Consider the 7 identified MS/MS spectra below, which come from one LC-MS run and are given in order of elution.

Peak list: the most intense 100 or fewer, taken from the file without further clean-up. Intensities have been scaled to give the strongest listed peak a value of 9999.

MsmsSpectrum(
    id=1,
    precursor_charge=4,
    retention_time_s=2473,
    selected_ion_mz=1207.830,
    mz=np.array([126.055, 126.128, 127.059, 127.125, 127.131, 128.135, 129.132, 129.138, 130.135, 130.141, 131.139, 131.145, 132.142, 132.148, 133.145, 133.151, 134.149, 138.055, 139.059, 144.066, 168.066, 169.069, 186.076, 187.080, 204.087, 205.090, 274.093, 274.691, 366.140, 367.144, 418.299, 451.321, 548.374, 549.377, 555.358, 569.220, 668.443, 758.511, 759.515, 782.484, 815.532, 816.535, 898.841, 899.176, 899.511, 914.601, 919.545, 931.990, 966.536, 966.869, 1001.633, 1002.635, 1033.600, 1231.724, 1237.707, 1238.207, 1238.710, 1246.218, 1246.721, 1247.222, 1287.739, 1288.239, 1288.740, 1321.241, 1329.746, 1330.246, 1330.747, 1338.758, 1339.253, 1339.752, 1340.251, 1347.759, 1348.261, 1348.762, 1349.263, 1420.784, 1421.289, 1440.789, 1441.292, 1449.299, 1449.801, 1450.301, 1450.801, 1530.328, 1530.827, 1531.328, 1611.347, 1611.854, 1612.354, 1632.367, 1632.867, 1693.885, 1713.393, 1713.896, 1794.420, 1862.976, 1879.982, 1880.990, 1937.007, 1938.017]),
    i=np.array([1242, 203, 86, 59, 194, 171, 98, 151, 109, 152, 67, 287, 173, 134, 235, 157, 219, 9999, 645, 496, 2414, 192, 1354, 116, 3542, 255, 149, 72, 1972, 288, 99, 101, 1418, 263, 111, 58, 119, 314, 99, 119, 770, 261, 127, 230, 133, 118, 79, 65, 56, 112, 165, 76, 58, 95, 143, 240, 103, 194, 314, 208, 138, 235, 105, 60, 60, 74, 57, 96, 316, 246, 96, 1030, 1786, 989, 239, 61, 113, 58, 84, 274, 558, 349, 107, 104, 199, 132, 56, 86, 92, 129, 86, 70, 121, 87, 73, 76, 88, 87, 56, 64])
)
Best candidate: [+304.2071]-LHINHNNLTESVGPLPK[+304.2071] with an N-glycan of about 2337 Da, composition not settled
How sure: probable, 90%
Ions assigned: 138.055 HexNAc fragment oxonium, 204.087 HexNAc oxonium, 168.066 HexNAc-2H2O oxonium, 366.140 HexHexNAc oxonium, 1348.261 Y1++ M+1, 548.374 y2+, 186.076 HexNAc-H2O oxonium, 1347.759 Y1++, 1348.762 Y1++ M+2, 815.532 y5+, 139.059 HexNAc fragment oxonium M+1, 1449.801 Y2++ M+1, 144.066 HexNAc fragment oxonium, 1450.301 Y2++ M+2, 1246.721 Y0++ M+1, 758.511 y4+, 367.144 HexHexNAc oxonium M+1, 131.145 reporter, 1449.299 Y2++, 549.377 y2+ M+1, 816.535 y5+ M+1, 205.090 HexNAc oxonium M+1, 1349.263 Y1++ M+3, 133.145 reporter, 899.176 Y1+++ M+1, 134.149 reporter, 1247.222 Y0++ M+2, 126.128 reporter, 1530.827 Y3++ M+1, 1246.218 Y0++, 127.131 reporter, 169.069 HexNAc-2H2O oxonium M+1, 132.142 reporter, 128.135 reporter, 1001.633 y7+, 133.151 reporter, 130.141 reporter, 129.138 reporter, 132.148 reporter, 899.511 Y1+++ M+2, 1531.328 Y3++ M+2, 898.841 Y1+++, 668.443 b3+, 782.484 b4+, 914.601 y6+, 187.080 HexNAc-H2O oxonium M+1, 555.358 b2+, 130.135 reporter, 1450.801 Y2++ M+3, 1530.328 Y3++, 451.321 y1+, 759.515 y4+ M+1, 129.132 reporter, 1002.635 y7+ M+1, 131.139 reporter, 127.125 reporter

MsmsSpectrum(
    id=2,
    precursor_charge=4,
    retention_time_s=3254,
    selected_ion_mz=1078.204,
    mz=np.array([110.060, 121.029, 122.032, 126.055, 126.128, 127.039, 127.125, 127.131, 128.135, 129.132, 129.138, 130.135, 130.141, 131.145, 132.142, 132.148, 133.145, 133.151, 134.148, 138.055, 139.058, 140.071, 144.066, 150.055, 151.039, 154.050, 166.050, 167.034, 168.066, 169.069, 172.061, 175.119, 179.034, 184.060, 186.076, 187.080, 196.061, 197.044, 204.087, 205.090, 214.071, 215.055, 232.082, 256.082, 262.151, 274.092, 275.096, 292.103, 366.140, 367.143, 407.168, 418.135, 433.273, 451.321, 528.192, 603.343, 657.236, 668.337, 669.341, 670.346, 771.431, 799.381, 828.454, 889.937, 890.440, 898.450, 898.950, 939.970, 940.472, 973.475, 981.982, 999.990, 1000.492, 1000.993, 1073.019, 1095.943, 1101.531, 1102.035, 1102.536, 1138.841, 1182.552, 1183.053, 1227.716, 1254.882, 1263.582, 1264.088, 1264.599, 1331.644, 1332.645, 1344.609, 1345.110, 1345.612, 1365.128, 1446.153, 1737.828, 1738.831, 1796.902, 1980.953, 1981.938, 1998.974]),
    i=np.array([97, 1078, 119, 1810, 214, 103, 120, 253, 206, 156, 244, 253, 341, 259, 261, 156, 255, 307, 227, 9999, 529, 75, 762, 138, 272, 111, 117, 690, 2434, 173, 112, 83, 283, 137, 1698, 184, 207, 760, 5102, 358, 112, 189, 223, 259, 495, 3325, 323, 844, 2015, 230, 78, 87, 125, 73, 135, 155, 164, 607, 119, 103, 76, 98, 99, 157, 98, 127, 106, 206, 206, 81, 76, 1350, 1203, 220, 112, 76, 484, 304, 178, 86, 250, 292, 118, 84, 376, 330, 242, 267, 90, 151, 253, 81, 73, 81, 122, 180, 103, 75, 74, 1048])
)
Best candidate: [+304.2071]-FEN[+2512.8832]QTGFPPPDSR via the M+1 peak
How sure: probable, 90%
Ions assigned: 138.055 HexNAc fragment oxonium, 204.087 HexNAc oxonium, 274.092 NeuAc-H2O oxonium, 168.066 HexNAc-2H2O oxonium, 366.140 HexHexNAc oxonium, 186.076 HexNAc-H2O oxonium, 999.990 Y1++, 1000.492 Y1++ M+1, 1998.974 Y1+, 292.103 NeuAc oxonium, 144.066 HexNAc fragment oxonium, 668.337 y6+, 139.058 HexNAc fragment oxonium M+1, 262.151 y2+, 1101.531 y10+, 1263.582 Y4++, 205.090 HexNAc oxonium M+1, 130.141 reporter, 1264.088 Y4++ M+1, 275.096 NeuAc-H2O oxonium M+1, 133.151 reporter, 1183.053 Y3++ M+1, 132.142 reporter, 131.145 reporter, 133.145 reporter, 127.131 reporter, 130.135 reporter, 1182.552 Y3++, 129.138 reporter, 1264.599 Y4++ M+2, 367.143 HexHexNAc oxonium M+1, 134.148 reporter, 1000.993 Y1++ M+2, 126.128 reporter, 128.135 reporter, 187.080 HexNAc-H2O oxonium M+1, 1102.536 y10+ M+1, 169.069 HexNAc-2H2O oxonium M+1, 657.236 HexHexNAcNeuAc oxonium, 129.132 reporter, 132.148 reporter, 1344.609 y12+, 528.192 Hex2HexNAc oxonium, 898.450 Y0++, 127.125 reporter, 669.341 y6+ M+1, 1073.019 Y1+Fuc++, 898.950 Y0++ M+1, 670.346 y6+ M+2, 1345.612 y12+ M+1

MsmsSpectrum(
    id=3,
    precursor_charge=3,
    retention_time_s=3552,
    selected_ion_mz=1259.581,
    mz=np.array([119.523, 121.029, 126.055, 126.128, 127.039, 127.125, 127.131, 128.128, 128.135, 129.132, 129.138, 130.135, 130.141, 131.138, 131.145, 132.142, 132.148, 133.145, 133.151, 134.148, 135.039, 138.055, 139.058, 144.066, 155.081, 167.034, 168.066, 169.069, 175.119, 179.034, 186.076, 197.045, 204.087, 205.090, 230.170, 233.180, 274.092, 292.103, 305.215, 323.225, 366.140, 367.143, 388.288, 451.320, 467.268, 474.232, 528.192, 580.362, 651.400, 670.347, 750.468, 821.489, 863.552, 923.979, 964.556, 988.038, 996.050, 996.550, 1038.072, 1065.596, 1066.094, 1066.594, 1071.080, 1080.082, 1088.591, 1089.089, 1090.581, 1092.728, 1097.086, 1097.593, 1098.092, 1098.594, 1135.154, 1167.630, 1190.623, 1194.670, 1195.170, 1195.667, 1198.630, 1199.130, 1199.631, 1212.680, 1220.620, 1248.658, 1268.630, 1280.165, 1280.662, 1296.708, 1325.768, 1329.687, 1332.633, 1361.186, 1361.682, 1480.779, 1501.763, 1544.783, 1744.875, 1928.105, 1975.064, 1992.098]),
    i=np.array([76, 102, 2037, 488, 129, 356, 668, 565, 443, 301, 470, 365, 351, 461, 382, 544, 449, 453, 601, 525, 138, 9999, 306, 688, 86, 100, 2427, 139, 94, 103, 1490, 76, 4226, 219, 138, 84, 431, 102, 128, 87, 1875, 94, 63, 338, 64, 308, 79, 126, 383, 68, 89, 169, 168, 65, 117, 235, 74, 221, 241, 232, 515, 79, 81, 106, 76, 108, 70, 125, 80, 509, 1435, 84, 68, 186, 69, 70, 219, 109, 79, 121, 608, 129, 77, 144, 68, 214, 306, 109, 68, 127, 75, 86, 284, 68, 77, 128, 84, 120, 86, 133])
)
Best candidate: [+304.2071]-NM[+15.9949]TLFSDLVAEK[+304.2071] carrying about 1785 Da of N-glycan of unsettled composition
How sure: probable, 90%
Ions assigned: 138.055 HexNAc fragment oxonium, 204.087 HexNAc oxonium, 168.066 HexNAc-2H2O oxonium, 366.140 HexHexNAc oxonium, 186.076 HexNAc-H2O oxonium, 1098.092 Y1++, 144.066 HexNAc fragment oxonium, 127.131 reporter, 1199.631 Y2++, 133.151 reporter, 128.128 reporter, 132.142 reporter, 134.148 reporter, 126.128 reporter, 129.138 reporter, 131.138 reporter, 133.145 reporter, 132.148 reporter, 128.135 reporter, 651.400 y3+, 131.145 reporter, 130.135 reporter, 127.125 reporter, 130.141 reporter, 451.320 y1+, 139.058 HexNAc fragment oxonium M+1, 129.132 reporter, 1361.682 Y4++, 996.550 Y0++, 205.090 HexNAc oxonium M+1, 863.552 y5+, 169.069 HexNAc-2H2O oxonium M+1, 1992.098 Y0+, 1212.680 y8+, 305.215 whole tag, 580.362 y2+, 367.143 HexHexNAc oxonium M+1, 1098.594 Y1++ M+1

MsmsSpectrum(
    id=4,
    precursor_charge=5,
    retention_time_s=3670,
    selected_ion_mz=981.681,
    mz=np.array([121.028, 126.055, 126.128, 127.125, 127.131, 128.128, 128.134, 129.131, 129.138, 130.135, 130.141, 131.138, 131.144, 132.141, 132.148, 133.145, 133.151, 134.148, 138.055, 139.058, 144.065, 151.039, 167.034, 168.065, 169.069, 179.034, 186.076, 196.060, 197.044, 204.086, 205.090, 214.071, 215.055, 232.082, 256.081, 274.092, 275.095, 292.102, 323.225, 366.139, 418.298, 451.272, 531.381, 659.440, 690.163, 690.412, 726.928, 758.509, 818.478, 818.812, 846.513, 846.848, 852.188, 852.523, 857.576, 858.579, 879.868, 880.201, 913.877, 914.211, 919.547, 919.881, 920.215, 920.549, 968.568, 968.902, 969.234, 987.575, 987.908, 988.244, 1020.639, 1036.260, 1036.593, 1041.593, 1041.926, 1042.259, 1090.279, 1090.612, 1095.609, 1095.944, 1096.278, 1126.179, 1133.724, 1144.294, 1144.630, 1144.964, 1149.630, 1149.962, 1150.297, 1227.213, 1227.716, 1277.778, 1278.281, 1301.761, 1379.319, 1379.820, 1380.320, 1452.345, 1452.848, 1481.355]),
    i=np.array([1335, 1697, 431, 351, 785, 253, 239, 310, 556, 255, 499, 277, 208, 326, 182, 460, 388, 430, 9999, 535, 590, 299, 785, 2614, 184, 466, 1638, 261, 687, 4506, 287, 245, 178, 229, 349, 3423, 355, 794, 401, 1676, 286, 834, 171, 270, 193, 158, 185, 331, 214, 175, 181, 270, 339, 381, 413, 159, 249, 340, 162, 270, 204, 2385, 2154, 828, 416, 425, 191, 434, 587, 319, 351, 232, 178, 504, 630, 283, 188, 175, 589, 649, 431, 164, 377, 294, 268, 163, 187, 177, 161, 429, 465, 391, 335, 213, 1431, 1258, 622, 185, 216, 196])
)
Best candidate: [+304.2071]-LLQVVYLHSNNITK[+304.2071], glycosylated (about 2653 Da of glycan, composition uncertain), taking the precursor as the M+1 isotope peak
How sure: probable, 90%
Ions assigned: 138.055 HexNAc fragment oxonium, 204.086 HexNAc oxonium, 274.092 NeuAc-H2O oxonium, 168.065 HexNAc-2H2O oxonium, 366.139 HexHexNAc oxonium, 186.076 HexNAc-H2O oxonium, 292.102 NeuAc oxonium, 127.131 reporter, 144.065 HexNAc fragment oxonium, 129.138 reporter, 139.058 HexNAc fragment oxonium M+1, 130.141 reporter, 1227.716 Y1++ M+1, 133.145 reporter, 126.128 reporter, 134.148 reporter, 1227.213 Y1++, 857.576 b5+, 133.151 reporter, 1133.724 b7+, 275.095 NeuAc-H2O oxonium M+1, 127.125 reporter, 1020.639 b6+, 758.509 b4+, 132.141 reporter, 129.131 reporter, 205.090 HexNAc oxonium M+1, 418.298 b1+, 131.138 reporter, 659.440 b3+, 130.135 reporter, 128.128 reporter, 128.134 reporter, 818.478 Y1+++, 131.144 reporter, 169.069 HexNAc-2H2O oxonium M+1, 132.148 reporter, 818.812 Y1+++ M+1, 531.381 b2+, 858.579 b5+ M+1

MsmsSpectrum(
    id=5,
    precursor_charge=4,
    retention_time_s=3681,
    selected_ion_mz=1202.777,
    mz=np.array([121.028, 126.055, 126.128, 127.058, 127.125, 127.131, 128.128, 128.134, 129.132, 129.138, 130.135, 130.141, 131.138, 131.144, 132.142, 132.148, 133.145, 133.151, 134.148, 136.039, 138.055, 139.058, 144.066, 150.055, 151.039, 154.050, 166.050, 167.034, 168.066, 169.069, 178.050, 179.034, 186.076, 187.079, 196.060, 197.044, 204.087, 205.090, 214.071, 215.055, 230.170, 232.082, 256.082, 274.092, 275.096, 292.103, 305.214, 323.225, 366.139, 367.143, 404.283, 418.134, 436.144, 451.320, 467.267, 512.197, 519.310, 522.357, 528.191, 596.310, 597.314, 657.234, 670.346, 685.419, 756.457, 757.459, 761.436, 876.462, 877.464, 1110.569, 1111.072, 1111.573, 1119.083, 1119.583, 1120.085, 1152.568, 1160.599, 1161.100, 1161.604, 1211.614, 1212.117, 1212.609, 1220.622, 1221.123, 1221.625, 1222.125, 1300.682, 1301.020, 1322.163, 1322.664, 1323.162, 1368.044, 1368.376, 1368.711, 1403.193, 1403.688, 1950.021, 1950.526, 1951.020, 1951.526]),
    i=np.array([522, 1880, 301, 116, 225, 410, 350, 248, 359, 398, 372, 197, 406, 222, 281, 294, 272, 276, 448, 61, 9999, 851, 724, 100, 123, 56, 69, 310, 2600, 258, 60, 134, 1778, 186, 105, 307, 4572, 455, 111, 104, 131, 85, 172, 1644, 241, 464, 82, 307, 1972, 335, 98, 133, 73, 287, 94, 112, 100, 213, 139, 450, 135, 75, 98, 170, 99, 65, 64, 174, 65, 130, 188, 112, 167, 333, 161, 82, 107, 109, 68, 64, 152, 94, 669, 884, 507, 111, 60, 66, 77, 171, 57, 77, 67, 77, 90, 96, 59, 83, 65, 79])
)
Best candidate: [+304.2071]-VDLEDFENNTAYAK[+304.2071] with an N-glycan of about 2571 Da, composition not settled
How sure: probable, 90%
Ions assigned: 138.055 HexNAc fragment oxonium, 204.087 HexNAc oxonium, 168.066 HexNAc-2H2O oxonium, 366.139 HexHexNAc oxonium, 186.076 HexNAc-H2O oxonium, 274.092 NeuAc-H2O oxonium, 1221.123 Y1++ M+1, 139.058 HexNAc fragment oxonium M+1, 144.066 HexNAc fragment oxonium, 1220.622 Y1++, 1221.625 Y1++ M+2, 292.103 NeuAc oxonium, 205.090 HexNAc oxonium M+1, 134.148 reporter, 127.131 reporter, 131.138 reporter, 129.138 reporter, 130.135 reporter, 129.132 reporter, 128.128 reporter, 367.143 HexHexNAc oxonium M+1, 1119.583 Y0++ M+1, 126.128 reporter, 132.148 reporter, 451.320 y1+, 132.142 reporter, 133.151 reporter, 133.145 reporter, 169.069 HexNAc-2H2O oxonium M+1, 128.134 reporter, 275.096 NeuAc-H2O oxonium M+1, 127.125 reporter, 131.144 reporter, 522.357 y2+, 130.141 reporter, 187.079 HexNAc-H2O oxonium M+1, 876.462 b5+, 685.419 y3+, 1119.083 Y0++, 1120.085 Y0++ M+2, 528.191 Hex2HexNAc oxonium, 512.197 HexHexNAcFuc oxonium, 1222.125 Y1++ M+3, 305.214 whole tag, 877.464 b5+ M+1

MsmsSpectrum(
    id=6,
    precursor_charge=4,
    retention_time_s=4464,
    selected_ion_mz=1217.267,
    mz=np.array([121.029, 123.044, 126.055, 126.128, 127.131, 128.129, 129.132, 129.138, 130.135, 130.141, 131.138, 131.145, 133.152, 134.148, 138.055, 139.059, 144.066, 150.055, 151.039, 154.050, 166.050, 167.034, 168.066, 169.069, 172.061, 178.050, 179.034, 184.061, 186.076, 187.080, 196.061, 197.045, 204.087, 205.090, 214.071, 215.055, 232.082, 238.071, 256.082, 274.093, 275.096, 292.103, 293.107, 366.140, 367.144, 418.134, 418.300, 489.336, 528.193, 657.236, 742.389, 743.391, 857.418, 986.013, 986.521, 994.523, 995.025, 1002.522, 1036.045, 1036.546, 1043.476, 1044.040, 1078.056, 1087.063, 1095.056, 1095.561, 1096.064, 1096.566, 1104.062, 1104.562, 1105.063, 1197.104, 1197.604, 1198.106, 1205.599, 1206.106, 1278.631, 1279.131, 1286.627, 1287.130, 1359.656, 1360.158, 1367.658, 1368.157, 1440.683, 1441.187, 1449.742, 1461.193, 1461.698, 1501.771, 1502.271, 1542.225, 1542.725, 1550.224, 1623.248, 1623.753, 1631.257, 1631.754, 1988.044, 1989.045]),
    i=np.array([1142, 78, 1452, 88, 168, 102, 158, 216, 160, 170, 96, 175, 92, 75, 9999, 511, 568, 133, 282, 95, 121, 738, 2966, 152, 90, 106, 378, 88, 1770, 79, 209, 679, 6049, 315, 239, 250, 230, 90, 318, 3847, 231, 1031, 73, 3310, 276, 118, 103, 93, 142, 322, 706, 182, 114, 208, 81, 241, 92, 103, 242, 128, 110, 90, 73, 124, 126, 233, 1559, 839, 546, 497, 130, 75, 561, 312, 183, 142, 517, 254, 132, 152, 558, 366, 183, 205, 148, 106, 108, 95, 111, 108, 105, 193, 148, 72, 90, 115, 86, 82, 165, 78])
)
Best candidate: [+304.2071]-LANLTQGEDQYYLR carrying about 2878 Da of N-glycan of unsettled composition
How sure: probable, 90%
Ions assigned: 138.055 HexNAc fragment oxonium, 204.087 HexNAc oxonium, 274.093 NeuAc-H2O oxonium, 366.140 HexHexNAc oxonium, 168.066 HexNAc-2H2O oxonium, 186.076 HexNAc-H2O oxonium, 1096.064 Y1++, 292.103 NeuAc oxonium, 1096.566 Y1++ M+1, 742.389 y5+, 144.066 HexNAc fragment oxonium, 1197.604 Y2++, 1359.656 Y4++, 1278.631 Y3++, 139.059 HexNAc fragment oxonium M+1, 1360.158 Y4++ M+1, 657.236 HexHexNAcNeuAc oxonium, 205.090 HexNAc oxonium M+1, 1198.106 Y2++ M+1, 367.144 HexHexNAc oxonium M+1, 1279.131 Y3++ M+1, 994.523 Y0++, 275.096 NeuAc-H2O oxonium M+1, 129.138 reporter, 1367.658 y11-H2O+, 743.391 y5+ M+1, 131.145 reporter, 130.141 reporter, 127.131 reporter, 1988.044 Y0+, 130.135 reporter, 129.132 reporter, 169.069 HexNAc-2H2O oxonium M+1, 1440.683 Y5++, 528.193 Hex2HexNAc oxonium, 857.418 y6+, 1043.476 y8+, 1441.187 Y5++ M+1, 418.300 b1+, 128.129 reporter, 131.138 reporter, 133.152 reporter, 995.025 Y0++ M+1, 126.128 reporter, 187.080 HexNAc-H2O oxonium M+1, 1989.045 Y0+ M+1, 134.148 reporter, 293.107 NeuAc oxonium M+1

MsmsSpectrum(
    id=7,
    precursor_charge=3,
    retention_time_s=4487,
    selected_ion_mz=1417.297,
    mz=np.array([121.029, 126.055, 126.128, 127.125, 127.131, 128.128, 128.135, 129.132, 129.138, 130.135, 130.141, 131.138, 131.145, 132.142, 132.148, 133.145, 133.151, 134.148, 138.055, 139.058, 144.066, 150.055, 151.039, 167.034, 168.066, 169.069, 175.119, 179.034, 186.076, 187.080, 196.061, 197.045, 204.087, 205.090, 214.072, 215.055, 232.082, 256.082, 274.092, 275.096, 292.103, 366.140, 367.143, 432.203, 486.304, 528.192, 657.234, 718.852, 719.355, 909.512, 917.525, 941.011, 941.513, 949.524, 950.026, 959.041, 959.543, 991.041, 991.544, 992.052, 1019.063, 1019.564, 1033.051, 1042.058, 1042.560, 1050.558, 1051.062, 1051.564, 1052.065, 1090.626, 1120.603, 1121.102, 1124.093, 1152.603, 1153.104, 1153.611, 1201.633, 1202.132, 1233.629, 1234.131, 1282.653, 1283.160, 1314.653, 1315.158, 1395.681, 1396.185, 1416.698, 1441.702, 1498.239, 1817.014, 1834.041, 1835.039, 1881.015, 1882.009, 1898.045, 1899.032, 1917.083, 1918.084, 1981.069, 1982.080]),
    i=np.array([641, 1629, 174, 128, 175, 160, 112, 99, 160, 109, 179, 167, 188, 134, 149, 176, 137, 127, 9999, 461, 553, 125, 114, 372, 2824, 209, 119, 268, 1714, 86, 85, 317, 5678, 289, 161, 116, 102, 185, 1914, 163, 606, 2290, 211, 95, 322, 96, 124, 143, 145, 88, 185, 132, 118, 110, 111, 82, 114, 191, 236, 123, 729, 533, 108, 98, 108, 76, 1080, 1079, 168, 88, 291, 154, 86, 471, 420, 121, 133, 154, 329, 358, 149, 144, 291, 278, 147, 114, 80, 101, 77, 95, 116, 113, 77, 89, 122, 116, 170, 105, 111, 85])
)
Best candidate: [+304.2071]-M[+15.9949]IENGSLSFLPTLR with an N-glycan of about 2352 Da, composition not settled
How sure: probable, 90%
Ions assigned: 138.055 HexNAc fragment oxonium, 204.087 HexNAc oxonium, 168.066 HexNAc-2H2O oxonium, 366.140 HexHexNAc oxonium, 274.092 NeuAc-H2O oxonium, 186.076 HexNAc-H2O oxonium, 1051.062 Y1++, 1051.564 Y1++ M+1, 292.103 NeuAc oxonium, 144.066 HexNAc fragment oxonium, 1152.603 b8+, 139.058 HexNAc fragment oxonium M+1, 1234.131 Y3++ M+1, 1233.629 Y3++, 486.304 y4+, 1314.653 Y4++, 205.090 HexNAc oxonium M+1, 1315.158 Y4++ M+1, 367.143 HexHexNAc oxonium M+1, 169.069 HexNAc-2H2O oxonium M+1, 131.145 reporter, 130.141 reporter, 133.145 reporter, 127.131 reporter, 126.128 reporter, 1052.065 Y1++ M+2, 131.138 reporter, 275.096 NeuAc-H2O oxonium M+1, 129.138 reporter, 128.128 reporter, 132.148 reporter, 1282.653 b9-NH3+, 1395.681 Y5++, 133.151 reporter, 132.142 reporter, 127.125 reporter, 134.148 reporter, 657.234 HexHexNAcNeuAc oxonium, 1898.045 Y0+, 1153.611 b8+ M+1, 175.119 y1+, 1899.032 Y0+ M+1, 1396.185 Y5++ M+1, 128.135 reporter, 950.026 Y0++ M+1, 949.524 Y0++, 130.135 reporter, 129.132 reporter, 187.080 HexNAc-H2O oxonium M+1

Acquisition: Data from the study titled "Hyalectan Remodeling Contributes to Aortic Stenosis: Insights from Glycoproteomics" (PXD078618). In terms of species, the sample is from Homo sapiens. Glycoproteomic profiling of human aortic valve leaflets to study extracellular matrix and proteoglycan (hyalectan) remodeling in calcific aortic valve disease. Control valves from transplant donors were compared with noncalcified and calcified regions of diseased valves, multiplexed by TMTpro labelling with a pooled reference channel. Guanidine HCl extracts of valve leaflets; reduction, alkylation, trypsin/LysC digestion, C18 cleanup, TMTpro 16plex labelling, HILIC-Z glycopeptide enrichment into 16 fractions; nanoLC C18 on Orbitrap Ascend with HCD-alt-EThcD. Sample details: material: aortic valve leaflet; extract: guanidine HCl extract, glycopeptide enriched (HILIC-Z); multiplexed groups: control valve, noncalcified and calcified regions of diseased valve, pooled reference. Proteolytic enzyme: trypsin. Fragment spectra were generated by HCD and measured on Orbitrap Ascend.